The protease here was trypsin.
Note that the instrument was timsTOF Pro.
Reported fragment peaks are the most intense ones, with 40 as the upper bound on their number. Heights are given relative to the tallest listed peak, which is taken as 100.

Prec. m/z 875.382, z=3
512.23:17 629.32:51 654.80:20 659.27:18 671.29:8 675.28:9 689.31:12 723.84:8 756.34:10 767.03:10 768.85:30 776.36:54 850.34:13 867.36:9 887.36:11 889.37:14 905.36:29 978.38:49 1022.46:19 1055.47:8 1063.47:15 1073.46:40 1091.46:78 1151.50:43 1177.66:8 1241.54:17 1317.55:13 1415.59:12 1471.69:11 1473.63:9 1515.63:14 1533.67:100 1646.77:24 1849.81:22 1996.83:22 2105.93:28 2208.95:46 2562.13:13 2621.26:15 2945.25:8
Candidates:
  TTDVTGNC(+57.02)ELPEGVEM(+15.99)VM(+15.99)PGDNVK: probable, 90%
Mods: carbamidomethylation on C8, oxidation on M16 and oxidation on M18
Molecular formula: C106H174N28O43S3
Bond coverage: 8 of 23
Precursor neutral mass: 2623.124 Da
Stretches of unproven order: T1-N7, C8-E9, P11-E12, G13-V14, M16-V17, P19-K24
Interpreted peaks: 629.32 is y6, 776.36 is y7, 1022.46 is y9, 1151.50 is y10, 1533.67 is y14, 1646.77 is y15, 689.31 is b7, 978.38 is b9, 1091.46 is b10, 1317.55 is b12, 1473.63 is b14, 1073.46 is b10-H2O, 1063.47 is a10, 512.23 is int PEGVE, 659.27 is int PEGVEM(+15.99)